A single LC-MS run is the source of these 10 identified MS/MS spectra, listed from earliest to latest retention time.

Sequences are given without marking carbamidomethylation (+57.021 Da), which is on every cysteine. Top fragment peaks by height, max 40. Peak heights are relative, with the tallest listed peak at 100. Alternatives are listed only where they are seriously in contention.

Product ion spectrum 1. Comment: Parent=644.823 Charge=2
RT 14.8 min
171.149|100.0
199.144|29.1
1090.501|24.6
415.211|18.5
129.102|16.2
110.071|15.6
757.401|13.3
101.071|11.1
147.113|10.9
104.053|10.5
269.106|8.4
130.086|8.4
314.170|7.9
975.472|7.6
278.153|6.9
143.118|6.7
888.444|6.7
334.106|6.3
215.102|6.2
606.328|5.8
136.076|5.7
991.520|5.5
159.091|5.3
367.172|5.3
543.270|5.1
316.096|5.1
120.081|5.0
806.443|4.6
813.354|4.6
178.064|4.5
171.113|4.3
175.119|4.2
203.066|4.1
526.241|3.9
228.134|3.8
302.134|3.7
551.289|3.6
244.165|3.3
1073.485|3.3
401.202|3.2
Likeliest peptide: VVDSMLTQHMK [confident]
Calculated monoisotopic mass: 1287.6315 Da
Intensity explained: 83%
Residues whose order the peaks leave open: L6-T7
Peak labels:
| m/z | ion |
|---|---|
| 101.07 | immonium Q |
| 104.05 | immonium M |
| 110.07 | immonium H |
| 129.10 | y1-H2O+ |
| 130.09 | y1-NH3+ |
| 147.11 | y1+ |
| 171.15 | a2+ |
| 199.14 | b2+ |
| 203.07 | internal DS |
| 215.10 | internal VD |
| 269.11 | internal HM |
| 278.15 | y2+ |
| 302.13 | internal VDS |
| 314.17 | b3+ |
| 316.10 | internal DSM-H2O |
| 334.11 | internal DSM |
| 367.17 | internal TQH |
| 401.20 | b4+ |
| 415.21 | y3+ |
| 526.24 | y4-NH3+ |
| 543.27 | y4+ |
| 757.40 | y6+ |
| 888.44 | y7+ |
| 975.47 | y8+ |
| 1090.50 | y9+ |

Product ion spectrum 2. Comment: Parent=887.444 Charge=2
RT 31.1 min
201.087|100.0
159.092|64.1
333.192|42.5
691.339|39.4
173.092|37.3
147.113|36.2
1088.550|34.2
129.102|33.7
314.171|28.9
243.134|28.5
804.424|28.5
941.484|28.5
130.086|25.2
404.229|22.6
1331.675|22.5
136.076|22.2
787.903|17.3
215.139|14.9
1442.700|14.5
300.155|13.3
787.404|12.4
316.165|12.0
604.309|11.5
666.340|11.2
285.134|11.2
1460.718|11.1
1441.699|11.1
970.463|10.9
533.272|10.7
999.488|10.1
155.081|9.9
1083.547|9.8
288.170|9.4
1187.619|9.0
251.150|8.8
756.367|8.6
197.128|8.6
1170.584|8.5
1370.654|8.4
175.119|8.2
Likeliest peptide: AELEGSVFHLSAEAWK [confident]
Calculated monoisotopic mass: 1772.8733 Da
Intensity explained: 91%
Residues whose order the peaks leave open: A1-E2, G5-S6
Peak labels:
| m/z | ion |
|---|---|
| 129.10 | y1-H2O+ |
| 130.09 | y1-NH3+ |
| 147.11 | y1+ |
| 159.09 | immonium W |
| 173.09 | a2+ |
| 201.09 | b2+ |
| 215.14 | internal EL-CO |
| 243.13 | internal EL |
| 251.15 | internal HL |
| 285.13 | internal FH |
| 300.16 | internal LEG |
| 314.17 | b3+ |
| 316.17 | y2-NH3+ |
| 333.19 | y2+ |
| 404.23 | y3+ |
| 533.27 | y4+ |
| 604.31 | y5+ |
| 666.34 | y12++ |
| 691.34 | y6+ |
| 787.40 | y14++ |
| 787.90 | y14++ M+1 |
| 804.42 | y7+ |
| 941.48 | y8+ |
| 970.46 | b9+ |
| 1083.55 | b10+ |
| 1088.55 | y9+ |
| 1170.58 | b11+ |
| 1187.62 | y10+ |
| 1331.68 | y12+ |
| 1370.65 | b13+ |
| 1441.70 | b14+ |
| 1442.70 | y13-H2O+ |
| 1460.72 | y13+ |

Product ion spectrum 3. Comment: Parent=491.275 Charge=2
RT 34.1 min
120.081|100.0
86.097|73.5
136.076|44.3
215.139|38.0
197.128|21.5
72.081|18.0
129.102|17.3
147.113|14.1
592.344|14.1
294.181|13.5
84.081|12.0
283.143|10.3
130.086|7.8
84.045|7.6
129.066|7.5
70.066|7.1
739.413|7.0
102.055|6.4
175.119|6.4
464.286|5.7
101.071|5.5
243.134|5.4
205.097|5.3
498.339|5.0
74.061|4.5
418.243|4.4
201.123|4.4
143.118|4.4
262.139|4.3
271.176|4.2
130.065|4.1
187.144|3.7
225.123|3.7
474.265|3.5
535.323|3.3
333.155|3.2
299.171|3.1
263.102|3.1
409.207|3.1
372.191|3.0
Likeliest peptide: EIFGAGLFK [confident]
Calculated monoisotopic mass: 980.5331 Da
Intensity explained: 70%
Residues whose order the peaks leave open: E1-I2, G6-L7
Peak labels:
| m/z | ion |
|---|---|
| 84.05 | immonium E-H2O |
| 84.08 | immonium K-NH3 |
| 86.10 | immonium L/I |
| 101.07 | internal GA-CO |
| 102.06 | a1+ |
| 120.08 | immonium F |
| 129.07 | internal GA |
| 129.10 | y1-H2O+ |
| 130.09 | y1-NH3+ |
| 147.11 | y1+ |
| 205.10 | internal FG |
| 215.14 | a2+ |
| 225.12 | b2-H2O+ |
| 243.13 | b2+ |
| 294.18 | y2+ |
| 299.17 | internal GAGL |
| 333.16 | internal FGAG |
| 372.19 | b3-H2O+ |
| 418.24 | y8-NH3++ |
| 464.29 | y4+ |
| 535.32 | y5+ |
| 592.34 | y6+ |
| 739.41 | y7+ |

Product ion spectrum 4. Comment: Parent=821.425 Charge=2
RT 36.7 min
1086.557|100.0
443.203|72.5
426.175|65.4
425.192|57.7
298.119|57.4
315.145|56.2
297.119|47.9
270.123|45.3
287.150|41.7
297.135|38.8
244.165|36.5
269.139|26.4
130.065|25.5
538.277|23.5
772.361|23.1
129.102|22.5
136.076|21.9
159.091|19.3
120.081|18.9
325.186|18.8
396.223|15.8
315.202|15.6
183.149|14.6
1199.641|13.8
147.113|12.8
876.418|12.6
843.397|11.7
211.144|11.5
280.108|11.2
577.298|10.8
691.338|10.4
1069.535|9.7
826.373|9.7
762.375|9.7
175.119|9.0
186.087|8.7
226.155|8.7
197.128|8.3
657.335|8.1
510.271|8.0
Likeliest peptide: QWQIPLNANFDAPK [confident]
Calculated monoisotopic mass: 1640.8311 Da
Intensity explained: 76%
Residues whose order the peaks leave open: Q1-W2, P5-L6, F10-D11
Peak labels:
| m/z | ion |
|---|---|
| 120.08 | immonium F |
| 129.10 | y1-H2O+ |
| 147.11 | y1+ |
| 159.09 | immonium W |
| 183.15 | internal IP-CO |
| 186.09 | internal NA |
| 211.14 | internal IP |
| 226.16 | y2-H2O+ |
| 244.17 | y2+ |
| 287.15 | a2+ |
| 297.14 | b2-H2O+ |
| 298.12 | b2-NH3+ |
| 315.15 | b2+ |
| 315.20 | y3+ |
| 325.19 | internal PLN |
| 396.22 | internal PLNA |
| 425.19 | b3-H2O+ |
| 426.18 | b3-NH3+ |
| 443.20 | b3+ |
| 538.28 | b4-H2O+ |
| 577.30 | y5+ |
| 657.34 | internal PLNANF |
| 691.34 | y6+ |
| 762.38 | y7+ |
| 876.42 | y8+ |
| 1069.54 | y10-NH3+ |
| 1086.56 | y10+ |
| 1199.64 | y11+ |

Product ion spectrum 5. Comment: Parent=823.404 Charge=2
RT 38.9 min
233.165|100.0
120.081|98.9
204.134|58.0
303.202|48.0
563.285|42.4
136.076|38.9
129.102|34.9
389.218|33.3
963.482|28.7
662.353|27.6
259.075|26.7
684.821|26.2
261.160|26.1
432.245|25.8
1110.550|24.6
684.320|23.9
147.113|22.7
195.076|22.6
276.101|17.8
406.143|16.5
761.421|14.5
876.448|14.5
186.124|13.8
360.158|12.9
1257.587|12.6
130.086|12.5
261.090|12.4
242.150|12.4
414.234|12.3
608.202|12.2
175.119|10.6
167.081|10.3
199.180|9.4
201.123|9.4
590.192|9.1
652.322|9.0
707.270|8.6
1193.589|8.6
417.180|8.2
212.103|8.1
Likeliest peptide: FIQM(+15.99)FSDVVMEVGK [probable]
Calculated monoisotopic mass: 1644.7892 Da
Intensity explained: 80%
Residues whose order the peaks leave open: F1-I2
Peak labels:
| m/z | ion |
|---|---|
| 120.08 | immonium F |
| 129.10 | y1-H2O+ |
| 130.09 | y1-NH3+ |
| 147.11 | y1+ |
| 186.12 | y2-H2O+ |
| 204.13 | y2+ |
| 233.17 | a2+ |
| 242.15 | internal IQ |
| 261.09 | internal ME |
| 261.16 | b2+ |
| 276.10 | internal QM(+15.99) |
| 303.20 | y3+ |
| 360.16 | internal VME |
| 389.22 | b3+ |
| 414.23 | y4-H2O+ |
| 417.18 | internal MEVG |
| 432.25 | y4+ |
| 563.29 | y5+ |
| 662.35 | y6+ |
| 684.32 | y12-H2O++ |
| 684.82 | y12-H2O++ M+1 |
| 761.42 | y7+ |
| 876.45 | y8+ |
| 963.48 | y9+ |
| 1110.55 | y10+ |
| 1193.59 | y11-CH4SO+ |
| 1257.59 | y11+ |

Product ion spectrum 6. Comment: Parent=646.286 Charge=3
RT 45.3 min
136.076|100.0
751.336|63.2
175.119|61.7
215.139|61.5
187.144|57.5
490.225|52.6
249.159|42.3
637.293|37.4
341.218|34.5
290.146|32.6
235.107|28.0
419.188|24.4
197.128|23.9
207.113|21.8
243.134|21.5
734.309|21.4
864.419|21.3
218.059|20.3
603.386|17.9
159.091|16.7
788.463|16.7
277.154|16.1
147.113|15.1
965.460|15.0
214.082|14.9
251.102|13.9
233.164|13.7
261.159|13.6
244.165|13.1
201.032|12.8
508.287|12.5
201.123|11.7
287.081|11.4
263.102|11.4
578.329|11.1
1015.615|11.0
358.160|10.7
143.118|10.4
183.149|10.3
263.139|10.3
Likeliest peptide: GCSFLEDYTLNFAEDR [confident]
Calculated monoisotopic mass: 1935.8309 Da
Intensity explained: 70%
Residues whose order the peaks leave open: G1-C2, S3-Y8
Peak labels:
| m/z | ion |
|---|---|
| 136.08 | immonium Y |
| 175.12 | y1+ |
| 187.14 | internal TL-CO |
| 197.13 | internal TL-H2O |
| 207.11 | internal SF-CO |
| 215.14 | internal TL |
| 218.06 | b2+ |
| 233.16 | internal FL-CO |
| 235.11 | internal SF |
| 243.13 | internal LE |
| 261.16 | internal FL |
| 287.08 | b3-H2O+ |
| 290.15 | y2+ |
| 358.16 | internal LED |
| 419.19 | y3+ |
| 490.23 | y4+ |
| 637.29 | y5+ |
| 734.31 | y6-NH3+ |
| 751.34 | y6+ |
| 864.42 | y7+ |
| 965.46 | y8+ |

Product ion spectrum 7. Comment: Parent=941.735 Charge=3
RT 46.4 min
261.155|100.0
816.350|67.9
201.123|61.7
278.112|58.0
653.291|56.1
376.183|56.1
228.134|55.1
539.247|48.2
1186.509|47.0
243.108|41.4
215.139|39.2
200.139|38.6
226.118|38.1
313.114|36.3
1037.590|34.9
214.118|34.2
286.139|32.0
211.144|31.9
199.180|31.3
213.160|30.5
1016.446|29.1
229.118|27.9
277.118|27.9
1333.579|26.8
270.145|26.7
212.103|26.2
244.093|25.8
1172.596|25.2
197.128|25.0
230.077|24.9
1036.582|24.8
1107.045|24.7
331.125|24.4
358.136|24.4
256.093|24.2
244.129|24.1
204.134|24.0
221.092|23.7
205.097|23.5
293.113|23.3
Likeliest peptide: DASGYESAYNVEGFFGNAQYNYDNK [probable]
Calculated monoisotopic mass: 2822.1732 Da
Intensity explained: 40%
Residues whose order the peaks leave open: D1-G4, Y5-F14, G16-Q19, N24-K25
Peak labels:
| m/z | ion |
|---|---|
| 243.11 | internal GNA |
| 244.13 | y2-NH3+ |
| 256.09 | b3-H2O+ |
| 261.16 | y2+ |
| 286.14 | internal VEG |
| 313.11 | b4-H2O+ |
| 331.13 | b4+ |
| 376.18 | y3+ |
| 539.25 | y4+ |
| 653.29 | y5+ |
| 816.35 | y6+ |
| 1186.51 | y10+ |
| 1333.58 | y11+ |

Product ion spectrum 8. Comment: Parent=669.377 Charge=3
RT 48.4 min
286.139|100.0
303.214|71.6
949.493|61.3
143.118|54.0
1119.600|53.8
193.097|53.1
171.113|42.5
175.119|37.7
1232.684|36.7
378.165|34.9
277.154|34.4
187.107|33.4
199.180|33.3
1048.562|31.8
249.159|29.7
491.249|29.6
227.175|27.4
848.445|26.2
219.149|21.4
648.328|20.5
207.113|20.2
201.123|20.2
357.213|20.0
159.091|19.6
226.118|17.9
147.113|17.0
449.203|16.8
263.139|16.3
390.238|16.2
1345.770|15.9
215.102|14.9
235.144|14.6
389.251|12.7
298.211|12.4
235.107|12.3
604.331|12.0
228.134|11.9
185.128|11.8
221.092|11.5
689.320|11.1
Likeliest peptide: VADVYIVIAITSITEDKR [probable]
Calculated monoisotopic mass: 2005.1096 Da
Intensity explained: 46%
Residues whose order the peaks leave open: V1-A2, V4-I6, V7-I10, S12-I13, T14-D16
Peak labels:
| m/z | ion |
|---|---|
| 143.12 | a2+ |
| 171.11 | b2+ |
| 175.12 | y1+ |
| 286.14 | b3+ |
| 298.21 | internal IAI |
| 303.21 | y2+ |
| 378.17 | internal DVY |
| 449.20 | internal ADVY |
| 491.25 | internal DVYI |
| 648.33 | y5+ |
| 848.45 | y7+ |
| 949.49 | y8+ |
| 1345.77 | y12+ |

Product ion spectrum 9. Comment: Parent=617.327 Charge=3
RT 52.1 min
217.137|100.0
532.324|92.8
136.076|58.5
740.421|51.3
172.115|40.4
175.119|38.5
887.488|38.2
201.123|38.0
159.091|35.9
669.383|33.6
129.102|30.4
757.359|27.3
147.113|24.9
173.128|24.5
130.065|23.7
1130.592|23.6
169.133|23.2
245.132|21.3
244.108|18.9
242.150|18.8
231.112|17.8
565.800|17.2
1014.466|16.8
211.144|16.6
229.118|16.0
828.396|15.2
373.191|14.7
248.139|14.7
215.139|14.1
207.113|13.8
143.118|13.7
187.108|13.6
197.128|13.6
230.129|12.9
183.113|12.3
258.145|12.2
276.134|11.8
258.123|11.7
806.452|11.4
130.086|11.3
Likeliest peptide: MLQFSLGWFAHPIFR [confident]
Calculated monoisotopic mass: 1848.9498 Da
Intensity explained: 61%
Residues whose order the peaks leave open: M1-L2, F4-L6, G7-W8, P12-F14
Peak labels:
| m/z | ion |
|---|---|
| 159.09 | immonium W |
| 173.13 | internal SL-CO |
| 175.12 | y1+ |
| 183.11 | internal SL-H2O |
| 201.12 | internal SL |
| 211.14 | internal PI |
| 217.14 | a2+ |
| 242.15 | internal LQ |
| 244.11 | internal GW |
| 245.13 | b2+ |
| 248.14 | internal QF-CO |
| 258.15 | internal SLG |
| 276.13 | internal QF |
| 373.19 | b3+ |
| 532.32 | y4+ |
| 565.80 | y9++ |
| 669.38 | y5+ |
| 740.42 | y6+ |
| 887.49 | y7+ |
| 1130.59 | y9+ |

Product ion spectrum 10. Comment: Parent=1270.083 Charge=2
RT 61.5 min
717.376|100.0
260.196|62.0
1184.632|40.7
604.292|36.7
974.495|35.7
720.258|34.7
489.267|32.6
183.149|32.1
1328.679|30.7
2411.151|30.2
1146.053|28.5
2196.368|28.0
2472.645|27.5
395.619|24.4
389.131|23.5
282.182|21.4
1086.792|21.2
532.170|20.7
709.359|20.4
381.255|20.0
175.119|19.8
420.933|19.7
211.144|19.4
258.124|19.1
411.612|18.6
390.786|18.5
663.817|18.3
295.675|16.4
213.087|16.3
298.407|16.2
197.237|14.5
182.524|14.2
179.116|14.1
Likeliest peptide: YDDGTWGTISDGSPIAWLDNDLK [probable]
Calculated monoisotopic mass: 2538.1551 Da
Intensity explained: 55%
Residues whose order the peaks leave open: Y1-D11, G12-S13, P14-I15, A16-W17, N20-D21, L22-K23
Peak labels:
| m/z | ion |
|---|---|
| 183.15 | internal PI-CO |
| 211.14 | internal PI |
| 258.12 | internal AW |
| 260.20 | y2+ |
| 282.18 | internal PIA |
| 389.13 | internal DDGT |
| 489.27 | y4+ |
| 604.29 | y5+ |
| 717.38 | y6+ |
| 720.26 | b6-H2O+ |
| 974.50 | y8+ |
| 1184.63 | y10+ |
| 1328.68 | y12+ |

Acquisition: For digestion, trypsin was used. Fragmentation by HCD; spectra measured on Q Exactive.